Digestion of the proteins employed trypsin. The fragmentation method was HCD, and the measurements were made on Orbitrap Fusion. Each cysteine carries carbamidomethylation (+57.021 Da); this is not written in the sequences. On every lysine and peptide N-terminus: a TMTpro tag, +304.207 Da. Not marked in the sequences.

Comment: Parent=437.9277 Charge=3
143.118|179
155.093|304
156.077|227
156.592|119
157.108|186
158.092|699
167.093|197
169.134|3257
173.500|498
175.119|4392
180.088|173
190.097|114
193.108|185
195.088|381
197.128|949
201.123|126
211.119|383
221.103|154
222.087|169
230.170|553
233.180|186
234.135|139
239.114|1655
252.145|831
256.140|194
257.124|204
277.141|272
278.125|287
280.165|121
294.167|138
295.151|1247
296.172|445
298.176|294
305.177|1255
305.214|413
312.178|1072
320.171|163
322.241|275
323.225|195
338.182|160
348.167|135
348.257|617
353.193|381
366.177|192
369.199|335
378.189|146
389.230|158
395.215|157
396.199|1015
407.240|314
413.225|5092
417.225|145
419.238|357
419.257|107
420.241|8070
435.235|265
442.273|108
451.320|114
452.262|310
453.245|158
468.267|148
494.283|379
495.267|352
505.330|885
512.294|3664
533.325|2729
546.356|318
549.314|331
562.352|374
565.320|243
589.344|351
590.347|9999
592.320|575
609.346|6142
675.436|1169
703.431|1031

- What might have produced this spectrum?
  DIGLPVTHR [99%]

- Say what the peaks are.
  156.592 (y(2) 2+); 157.108 (y(1)-H2O); 158.092 (y(1)-NH3); 169.134 (internal PV-CO); 175.119 (y(1)); 197.128 (internal PV); 201.123 (internal VT); 211.119 (internal TH-CO); 221.103 (internal TH-H2O); 239.114 (internal TH); 280.165 (internal PVT-H2O); 294.167 (y(2)-H2O); 295.151 (y(2)-NH3); 296.172 (y(5)-H2O 2+); 298.176 (internal PVT); 305.177 (y(5) 2+); 305.214 (cleaved tag); 312.178 (y(2)); 320.171 (internal VTH-H2O); 338.182 (internal VTH); 395.215 (y(3)-H2O); 396.199 (y(3)-NH3); 413.225 (y(3)); 420.241 (b(1)); 435.235 (internal PVTH); 494.283 (y(4)-H2O); 495.267 (y(4)-NH3); 505.330 (a(2)); 512.294 (y(4)); 533.325 (b(2)); 562.352 (a(3)); 590.347 (b(3)); 592.320 (y(5)-NH3); 609.346 (y(5)); 675.436 (a(4)); 703.431 (b(4))

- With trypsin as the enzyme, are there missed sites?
  It has none.

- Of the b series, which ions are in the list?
  b1, b2, b3 and b4.

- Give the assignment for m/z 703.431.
  m/z 703.431 = b(4); the first 4 residues (DIGL), charge 1+.